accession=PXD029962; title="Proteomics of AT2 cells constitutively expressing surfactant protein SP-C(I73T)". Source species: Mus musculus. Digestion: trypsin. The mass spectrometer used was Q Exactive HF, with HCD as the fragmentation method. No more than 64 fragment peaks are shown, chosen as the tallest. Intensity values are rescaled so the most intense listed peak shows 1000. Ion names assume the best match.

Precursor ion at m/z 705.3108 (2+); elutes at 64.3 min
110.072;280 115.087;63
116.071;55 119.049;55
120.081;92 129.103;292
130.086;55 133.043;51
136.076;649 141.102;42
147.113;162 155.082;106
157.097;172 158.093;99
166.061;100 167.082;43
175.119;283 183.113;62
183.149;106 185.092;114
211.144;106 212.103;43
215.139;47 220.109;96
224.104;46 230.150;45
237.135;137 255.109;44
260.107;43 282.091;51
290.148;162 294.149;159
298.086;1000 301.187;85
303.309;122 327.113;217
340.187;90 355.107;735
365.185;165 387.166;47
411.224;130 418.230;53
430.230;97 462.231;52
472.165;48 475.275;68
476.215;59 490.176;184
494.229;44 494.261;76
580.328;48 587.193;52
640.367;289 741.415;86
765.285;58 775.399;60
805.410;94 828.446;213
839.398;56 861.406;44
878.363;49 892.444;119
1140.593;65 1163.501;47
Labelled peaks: 147.113 -> y1 +K; 294.149 -> y2 +M(+15.99); 365.185 -> y3 +A; 494.229 -> y4 +E; 805.410 -> y7 +TPL; 892.444 -> y8 +S; 298.086 -> b3 +C(+39.99)GP; 355.107 -> b4 +G; 129.103 -> y1-H2O; 130.086 -> y1-NH3; 230.150 -> y2-CH4SO; 301.187 -> y3-CH4SO; 430.230 -> y4-CH4SO; 476.215 -> y4-H2O; 640.367 -> y6-CH4SO; 741.415 -> y7-CH4SO; 828.446 -> y8-CH4SO; 587.193 -> b6-H2O; 327.113 -> a4; 212.103 -> int GPG; 340.187 -> int PLE; 411.224 -> int PLEA; 136.076 -> imm. Y
Rank 1: C(+39.99)GPGYSTPLEAM(+15.99)K [70%]
Measured neutral mass: 1408.607 Da